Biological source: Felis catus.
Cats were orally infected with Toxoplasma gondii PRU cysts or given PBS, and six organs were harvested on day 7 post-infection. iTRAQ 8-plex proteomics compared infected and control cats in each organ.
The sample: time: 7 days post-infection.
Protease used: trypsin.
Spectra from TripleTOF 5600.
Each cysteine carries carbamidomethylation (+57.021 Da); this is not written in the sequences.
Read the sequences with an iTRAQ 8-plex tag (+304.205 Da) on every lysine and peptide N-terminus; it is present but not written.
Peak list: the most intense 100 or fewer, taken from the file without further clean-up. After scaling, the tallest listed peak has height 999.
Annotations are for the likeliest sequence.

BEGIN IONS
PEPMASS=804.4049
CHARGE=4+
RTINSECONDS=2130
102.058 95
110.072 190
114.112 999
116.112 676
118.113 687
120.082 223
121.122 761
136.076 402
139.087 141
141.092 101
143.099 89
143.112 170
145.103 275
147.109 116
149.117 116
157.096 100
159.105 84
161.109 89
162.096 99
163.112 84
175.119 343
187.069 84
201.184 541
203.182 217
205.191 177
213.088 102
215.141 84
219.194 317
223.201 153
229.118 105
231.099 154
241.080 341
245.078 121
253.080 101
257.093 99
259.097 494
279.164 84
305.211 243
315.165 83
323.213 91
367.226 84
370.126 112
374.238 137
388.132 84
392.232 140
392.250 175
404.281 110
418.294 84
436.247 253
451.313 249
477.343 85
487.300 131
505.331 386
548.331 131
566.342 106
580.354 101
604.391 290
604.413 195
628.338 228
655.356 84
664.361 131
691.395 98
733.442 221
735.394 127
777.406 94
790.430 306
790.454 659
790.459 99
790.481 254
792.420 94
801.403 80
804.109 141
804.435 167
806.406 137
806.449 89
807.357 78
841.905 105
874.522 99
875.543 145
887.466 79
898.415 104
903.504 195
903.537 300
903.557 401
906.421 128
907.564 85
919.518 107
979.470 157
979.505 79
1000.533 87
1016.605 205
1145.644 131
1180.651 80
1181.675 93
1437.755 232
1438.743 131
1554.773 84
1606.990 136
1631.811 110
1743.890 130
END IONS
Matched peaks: 114.112 reporter ion, 116.112 reporter ion, 118.113 reporter ion, 121.122 reporter ion, 175.119 y1, 305.211 intact tag, 392.250 b1, 505.331 b2, 604.391 b3, 655.356 y9²⁺, 733.442 b4, 790.459 b5, 841.905 y12²⁺, 903.537 b6, 906.421 y13²⁺, 907.564 y5, 1180.651 y8
Proposed peptide: SIVEGIIEEEEEDEEGSESVNKR
Confidence: 90%
Mods: only the fixed ones
Chemical formula: C120[13C]14H220N34[15N]2O54
Precursor mass error: -2.5 ppm
Explained intensity: 30%
Bond coverage: 12 of 22
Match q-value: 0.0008
Protein match: Protein phosphatase methylesterase 1 (PPME1, A0ABI8A2Z5)
Species: Felis catus
Neutral mass: 3213.590 Da